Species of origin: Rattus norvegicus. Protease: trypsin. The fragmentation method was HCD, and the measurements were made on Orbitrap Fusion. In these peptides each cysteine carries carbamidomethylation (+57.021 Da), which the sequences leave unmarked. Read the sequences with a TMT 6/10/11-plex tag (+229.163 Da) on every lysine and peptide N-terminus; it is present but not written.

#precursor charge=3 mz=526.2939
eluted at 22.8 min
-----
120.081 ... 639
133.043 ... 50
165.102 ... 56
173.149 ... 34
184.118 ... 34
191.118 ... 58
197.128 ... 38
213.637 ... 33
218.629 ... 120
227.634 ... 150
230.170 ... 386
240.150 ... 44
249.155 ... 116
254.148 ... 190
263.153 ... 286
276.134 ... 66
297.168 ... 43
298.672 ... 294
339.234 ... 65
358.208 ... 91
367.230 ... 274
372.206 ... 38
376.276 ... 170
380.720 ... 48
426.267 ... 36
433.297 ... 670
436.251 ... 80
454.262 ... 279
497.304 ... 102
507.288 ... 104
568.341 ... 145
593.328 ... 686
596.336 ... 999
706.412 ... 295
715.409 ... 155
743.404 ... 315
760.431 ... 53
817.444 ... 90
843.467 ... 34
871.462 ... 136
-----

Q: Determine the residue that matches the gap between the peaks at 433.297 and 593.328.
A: That is a gap of 160.031, so it matches cysteine (C) with carbamidomethylation (residue mass 160.031).

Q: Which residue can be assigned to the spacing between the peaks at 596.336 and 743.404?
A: The match is phenylalanine (F): gap 147.068, residue mass 147.068.

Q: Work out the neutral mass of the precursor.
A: It is 1575.860 Da, since (m/z − 1.00728) × 3 gives that value.

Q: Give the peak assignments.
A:
376.276,y1
433.297,y2
593.328,y3
297.168,y3^2+
706.412,y4
367.230,b1
184.118,b1^2+
454.262,b2
227.634,b2^2+
263.153,b3^2+
596.336,b4
298.672,b4^2+
743.404,b5
372.206,b5^2+
871.462,b6
817.444,y5-NH3
436.251,b2-H2O
218.629,b2-H2O^2+
507.288,b3-H2O
254.148,b3-H2O^2+
339.234,a1
426.267,a2
497.304,a3
568.341,a4
715.409,a5
843.467,a6
276.134,int FQ
120.081,imm F
133.043,imm C(cam)
230.170,cleaved tag

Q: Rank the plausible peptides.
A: HSAAFQLCGK (99%)